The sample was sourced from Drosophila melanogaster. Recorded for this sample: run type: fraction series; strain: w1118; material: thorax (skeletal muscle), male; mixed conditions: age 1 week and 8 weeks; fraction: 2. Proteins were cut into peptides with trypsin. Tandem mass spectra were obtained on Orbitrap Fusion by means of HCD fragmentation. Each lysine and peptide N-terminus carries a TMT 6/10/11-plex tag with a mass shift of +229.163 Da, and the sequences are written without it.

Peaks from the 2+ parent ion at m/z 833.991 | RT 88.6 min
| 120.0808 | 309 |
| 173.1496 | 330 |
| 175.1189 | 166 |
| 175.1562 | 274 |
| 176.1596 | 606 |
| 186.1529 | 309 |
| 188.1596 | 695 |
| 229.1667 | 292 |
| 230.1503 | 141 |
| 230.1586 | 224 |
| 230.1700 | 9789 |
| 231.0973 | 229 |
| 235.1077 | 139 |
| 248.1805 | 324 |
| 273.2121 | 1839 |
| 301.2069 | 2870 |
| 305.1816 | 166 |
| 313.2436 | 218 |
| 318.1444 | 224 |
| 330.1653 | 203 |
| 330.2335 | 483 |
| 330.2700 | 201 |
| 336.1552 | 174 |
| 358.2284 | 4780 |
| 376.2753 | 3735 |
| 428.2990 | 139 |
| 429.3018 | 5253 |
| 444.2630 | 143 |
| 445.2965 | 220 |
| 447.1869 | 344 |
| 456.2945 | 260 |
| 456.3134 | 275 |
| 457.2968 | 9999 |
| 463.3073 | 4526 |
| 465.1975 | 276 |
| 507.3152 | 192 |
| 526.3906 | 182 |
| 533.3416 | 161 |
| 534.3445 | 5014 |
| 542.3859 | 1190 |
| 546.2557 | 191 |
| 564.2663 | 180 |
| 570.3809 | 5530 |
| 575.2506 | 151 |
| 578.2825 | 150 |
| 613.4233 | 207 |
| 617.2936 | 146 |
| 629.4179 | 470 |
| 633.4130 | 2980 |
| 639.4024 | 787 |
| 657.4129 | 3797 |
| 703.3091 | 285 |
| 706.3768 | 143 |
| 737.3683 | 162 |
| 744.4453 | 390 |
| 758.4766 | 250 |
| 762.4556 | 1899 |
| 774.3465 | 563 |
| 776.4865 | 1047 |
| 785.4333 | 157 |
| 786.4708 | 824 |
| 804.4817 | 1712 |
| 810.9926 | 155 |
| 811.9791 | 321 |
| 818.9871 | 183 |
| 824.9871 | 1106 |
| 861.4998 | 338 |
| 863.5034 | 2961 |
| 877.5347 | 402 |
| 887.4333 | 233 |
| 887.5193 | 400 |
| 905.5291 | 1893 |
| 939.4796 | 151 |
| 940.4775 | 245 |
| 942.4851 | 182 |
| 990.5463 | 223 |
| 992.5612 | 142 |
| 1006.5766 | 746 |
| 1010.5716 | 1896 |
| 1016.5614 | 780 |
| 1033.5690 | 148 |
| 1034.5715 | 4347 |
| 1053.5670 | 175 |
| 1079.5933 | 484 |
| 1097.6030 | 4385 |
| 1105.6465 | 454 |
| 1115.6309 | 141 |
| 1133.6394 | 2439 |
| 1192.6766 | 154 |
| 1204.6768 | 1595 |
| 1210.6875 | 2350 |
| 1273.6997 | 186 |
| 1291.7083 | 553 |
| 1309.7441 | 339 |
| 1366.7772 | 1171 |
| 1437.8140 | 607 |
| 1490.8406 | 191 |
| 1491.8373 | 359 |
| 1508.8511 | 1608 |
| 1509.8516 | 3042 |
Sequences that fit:
* AGVISFTEVASK	0.99
Mods: only the fixed ones
Formula: C70[13C]8H129N15[15N]2O22
Calculated mass: 1665.9707 Da
Explained intensity: 86%
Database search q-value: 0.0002
Ions assigned: 120.0808 is F immonium; 230.1700 is whole tag; 231.0973 is TE internal; 235.1077 is SF internal; 273.2121 is a1+; 301.2069 is b1+; 318.1444 is SFT-H2O internal; 330.1653 is TEV internal; 330.2335 is a2+; 336.1552 is SFT internal; 358.2284 is b2+; 376.2753 is y1+; 429.3018 is a3+; 445.2965 is y2-H2O+; 457.2968 is b3+; 463.3073 is y2+; 465.1975 is SFTE internal; 534.3445 is y3+; 542.3859 is a4+; 570.3809 is b4+; 629.4179 is a5+; 633.4130 is y4+; 639.4024 is b5-H2O+; 657.4129 is b5+; 744.4453 is y5-H2O+; 762.4556 is y5+; 776.4865 is a6+; 786.4708 is b6-H2O+; 804.4817 is b6+; 824.9871 is precursor-H2O++; 863.5034 is y6+; 877.5347 is a7+; 887.5193 is b7-H2O+; 905.5291 is b7+; 992.5612 is y7-H2O+; 1006.5766 is a8+; 1010.5716 is y7+; 1016.5614 is b8-H2O+; 1034.5715 is b8+; 1079.5933 is y8-H2O+; 1097.6030 is y8+; 1105.6465 is a9+; 1115.6309 is b9-H2O+; 1133.6394 is b9+; 1192.6766 is y9-H2O+; 1204.6768 is b10+; 1210.6875 is y9+; 1273.6997 is b11-H2O+; 1291.7083 is b11+; 1309.7441 is y10+; 1366.7772 is y11+